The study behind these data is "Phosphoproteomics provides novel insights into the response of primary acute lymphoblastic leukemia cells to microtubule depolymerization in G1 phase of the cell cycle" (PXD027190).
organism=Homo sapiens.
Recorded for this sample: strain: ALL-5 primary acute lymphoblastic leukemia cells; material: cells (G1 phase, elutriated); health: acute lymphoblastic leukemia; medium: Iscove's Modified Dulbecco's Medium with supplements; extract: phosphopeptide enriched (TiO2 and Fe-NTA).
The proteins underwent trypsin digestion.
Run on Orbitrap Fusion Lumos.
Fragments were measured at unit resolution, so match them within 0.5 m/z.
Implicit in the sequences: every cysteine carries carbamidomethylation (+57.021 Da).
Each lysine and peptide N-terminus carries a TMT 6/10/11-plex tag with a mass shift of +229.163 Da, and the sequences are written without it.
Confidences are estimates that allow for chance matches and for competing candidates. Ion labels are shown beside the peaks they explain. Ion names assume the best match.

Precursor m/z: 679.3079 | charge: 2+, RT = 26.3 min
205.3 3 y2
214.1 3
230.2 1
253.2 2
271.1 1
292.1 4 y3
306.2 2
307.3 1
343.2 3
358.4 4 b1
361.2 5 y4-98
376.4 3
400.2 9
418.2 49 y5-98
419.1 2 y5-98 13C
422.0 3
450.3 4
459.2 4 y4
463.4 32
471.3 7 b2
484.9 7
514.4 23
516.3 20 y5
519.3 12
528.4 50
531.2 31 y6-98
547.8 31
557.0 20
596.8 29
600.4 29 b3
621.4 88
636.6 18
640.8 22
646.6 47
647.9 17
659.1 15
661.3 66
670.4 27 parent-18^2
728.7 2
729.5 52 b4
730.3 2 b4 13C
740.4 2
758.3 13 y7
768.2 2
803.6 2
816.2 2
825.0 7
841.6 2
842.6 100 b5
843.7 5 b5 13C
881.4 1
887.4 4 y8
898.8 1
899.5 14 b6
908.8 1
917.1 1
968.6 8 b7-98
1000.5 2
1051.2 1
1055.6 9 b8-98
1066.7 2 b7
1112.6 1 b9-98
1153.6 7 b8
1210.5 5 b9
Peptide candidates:
1. QLEELGS[Phospho]SGE | confident, 98%
Modified residues: phosphorylation on S7 | Calculated mass: 1356.6013 Da | Matched intensity: 43% | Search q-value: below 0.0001 | From protein: Centrosomal protein of 83 kDa (CEP83, Q9Y592) | Protein's organism: Homo sapiens | Order not shown by the fragments: none